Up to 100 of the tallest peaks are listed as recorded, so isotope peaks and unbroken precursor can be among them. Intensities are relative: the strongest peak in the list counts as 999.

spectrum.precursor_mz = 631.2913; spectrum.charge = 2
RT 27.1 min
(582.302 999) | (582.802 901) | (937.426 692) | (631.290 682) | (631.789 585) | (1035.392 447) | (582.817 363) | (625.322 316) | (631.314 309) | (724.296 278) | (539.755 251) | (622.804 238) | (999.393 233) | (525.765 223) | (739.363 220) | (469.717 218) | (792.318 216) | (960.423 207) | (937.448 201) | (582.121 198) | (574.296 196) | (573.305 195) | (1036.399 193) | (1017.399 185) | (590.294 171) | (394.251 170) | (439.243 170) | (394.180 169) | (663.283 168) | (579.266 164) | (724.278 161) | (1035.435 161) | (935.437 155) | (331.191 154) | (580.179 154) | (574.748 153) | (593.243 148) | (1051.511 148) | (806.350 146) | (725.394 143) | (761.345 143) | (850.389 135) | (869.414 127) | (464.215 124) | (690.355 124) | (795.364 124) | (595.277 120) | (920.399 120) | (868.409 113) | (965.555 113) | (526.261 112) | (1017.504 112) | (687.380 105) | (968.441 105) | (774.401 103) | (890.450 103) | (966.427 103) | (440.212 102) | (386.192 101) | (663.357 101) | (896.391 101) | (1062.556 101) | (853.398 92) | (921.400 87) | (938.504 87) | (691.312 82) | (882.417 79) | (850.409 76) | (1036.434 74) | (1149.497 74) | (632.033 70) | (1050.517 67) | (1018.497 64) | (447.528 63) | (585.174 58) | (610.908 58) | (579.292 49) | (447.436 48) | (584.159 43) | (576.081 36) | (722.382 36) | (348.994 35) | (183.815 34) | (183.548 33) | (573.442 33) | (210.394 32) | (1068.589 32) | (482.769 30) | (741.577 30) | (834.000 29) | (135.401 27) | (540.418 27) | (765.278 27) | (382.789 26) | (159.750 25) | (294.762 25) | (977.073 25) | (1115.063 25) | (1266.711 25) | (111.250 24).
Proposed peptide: LIS(ph)ENSVYEK (prob. 99%)
Modifications: phosphorylation on S3
Calculated mass: 1260.5639 Da
Precursor error: +3.3 ppm
Explained intensity: 45%
Cleavages seen: 6 of 9
Protein: Chromatin assembly factor 1 subunit A (CHAF1A, Q13111)
Observed mass: 1260.568 Da
Stretches of unproven order: V7-K10
Peak assignments:
582.30: parent-H3PO4++
582.80: parent-H3PO4++ 13C
937.43: y(8)-H3PO4
631.29: parent++
631.79: parent++ 13C
1035.39: y(8)
625.32: y(5)
724.30: b(6)
525.77: y(9)-H3PO4++
739.36: y(6)
1036.40: y(8) 13C
1017.40: y(8)-H2O
394.18: b(3)
574.75: y(9)++
806.35: b(7)-NH3
725.39: b(7)-H3PO4
850.39: y(7)-H2O
464.22: NSVY internal
868.41: y(7)
1017.50: b(9)-H3PO4
1050.52: y(9)-H3PO4

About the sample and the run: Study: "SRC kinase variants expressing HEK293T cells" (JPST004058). The biological source of the sample is Homo sapiens. Conditions of this sample: strain: HEK293T; material: cell lysate; extract: TiO2 phosphopeptide enrichment. Digestion was done with trypsin.